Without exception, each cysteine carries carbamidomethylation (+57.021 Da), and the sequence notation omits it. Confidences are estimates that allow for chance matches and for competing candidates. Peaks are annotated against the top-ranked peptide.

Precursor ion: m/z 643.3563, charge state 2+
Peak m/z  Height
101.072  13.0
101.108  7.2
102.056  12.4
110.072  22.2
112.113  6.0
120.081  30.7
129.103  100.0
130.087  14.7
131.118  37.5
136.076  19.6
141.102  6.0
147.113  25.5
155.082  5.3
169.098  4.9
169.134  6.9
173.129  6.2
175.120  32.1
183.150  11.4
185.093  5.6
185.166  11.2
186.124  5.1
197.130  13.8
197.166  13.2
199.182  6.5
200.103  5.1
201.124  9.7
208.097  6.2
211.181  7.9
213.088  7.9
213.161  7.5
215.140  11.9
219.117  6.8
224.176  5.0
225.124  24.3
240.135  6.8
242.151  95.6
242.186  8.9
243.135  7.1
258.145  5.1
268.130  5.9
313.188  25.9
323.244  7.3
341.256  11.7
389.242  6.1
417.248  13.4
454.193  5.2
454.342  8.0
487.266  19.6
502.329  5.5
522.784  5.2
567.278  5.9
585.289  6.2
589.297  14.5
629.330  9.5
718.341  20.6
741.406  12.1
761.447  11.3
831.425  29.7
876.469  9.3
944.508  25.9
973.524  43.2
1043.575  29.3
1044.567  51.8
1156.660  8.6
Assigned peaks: 147.113 (y(1)) | 389.242 (y(3)) | 502.329 (y(4)) | 761.447 (y(7)) | 876.469 (y(8)) | 973.524 (y(9)) | 487.266 (y(9)^2) | 1044.567 (y(10)) | 522.784 (y(10)^2) | 242.151 (b(2)) | 313.188 (b(3)) | 129.103 (y(1)-H2O) | 130.087 (y(1)-NH3) | 258.145 (y(2)-H2O) | 225.124 (b(2)-NH3) | 585.289 (int. PDSATL) | 101.072 (Q immonium) | 101.108 (K immonium) | 102.056 (E immonium)
Putative peptide: LQAPDSATLLEK (confidence 99%)
Mods: none; Precursor error: +4.3 ppm; Bond coverage: 7 of 11; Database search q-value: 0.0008; Residues the ladder does not order: L1-Q2, S6-T8, L10-E11
Likely also present: KLVIIEGDLER (2+), giving 175.120 (y(1)) | 242.186 (b(2)) | 341.256 (b(3)) | 417.248 (y(3)) | 454.342 (b(4)) | 589.297 (y(5)) | 718.341 (y(6)) | 831.425 (y(7)) | 944.508 (y(8)) | 1043.575 (y(9)) | 1156.660 (y(10))

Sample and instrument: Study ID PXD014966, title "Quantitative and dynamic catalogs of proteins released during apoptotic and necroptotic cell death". The biological material was derived from Homo sapiens. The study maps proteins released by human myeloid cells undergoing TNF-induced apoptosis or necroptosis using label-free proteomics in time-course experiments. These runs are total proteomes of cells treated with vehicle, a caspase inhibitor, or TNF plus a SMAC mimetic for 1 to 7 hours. Sample conditions: time: 1 h; method: label-free. Proteins were proteolysed with trypsin. Fragmentation by HCD.